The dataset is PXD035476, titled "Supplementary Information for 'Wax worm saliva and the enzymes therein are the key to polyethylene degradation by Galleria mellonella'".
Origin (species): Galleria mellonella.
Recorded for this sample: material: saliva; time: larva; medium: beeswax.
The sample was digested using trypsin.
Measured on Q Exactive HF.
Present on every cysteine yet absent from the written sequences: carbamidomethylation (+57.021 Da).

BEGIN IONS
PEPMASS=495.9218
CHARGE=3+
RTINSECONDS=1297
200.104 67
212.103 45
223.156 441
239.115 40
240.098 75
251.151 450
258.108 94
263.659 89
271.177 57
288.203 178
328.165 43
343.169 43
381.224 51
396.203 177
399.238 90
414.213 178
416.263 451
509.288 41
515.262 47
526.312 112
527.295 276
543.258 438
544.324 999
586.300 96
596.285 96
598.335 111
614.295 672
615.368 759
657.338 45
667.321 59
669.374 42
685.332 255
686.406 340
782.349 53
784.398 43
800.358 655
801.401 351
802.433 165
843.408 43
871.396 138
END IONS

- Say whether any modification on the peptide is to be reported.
  No modification to report.

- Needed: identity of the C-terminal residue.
  The residue is arginine (R).

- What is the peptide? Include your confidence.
  HIYEAADAAQQLR, confident, 99%

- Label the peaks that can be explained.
  y2 288.20; y3 416.26; y4 544.32; b2 251.15; b3 414.21; b4 543.26; b5 614.30; b6 685.33; b6^2+ 343.17; b7 800.36; b8 871.40; y2-17 271.18; y3-17 399.24; y4-18 526.31; y4-17 527.30; y5-17 598.34; y6-17 669.37; y7-17 784.40; b3-18 396.20; b5-18 596.29; b6-18 667.32; b7-18 782.35; a2 223.16; a4 515.26; a5 586.30; a6 657.34; int AQ 200.10; int AAD 258.11; int AQQ 328.17

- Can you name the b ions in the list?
  b2, b3, b4, b5, b6, b7 and b8.

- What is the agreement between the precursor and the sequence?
  Error +4.3 ppm vs. calculated m/z 495.9197.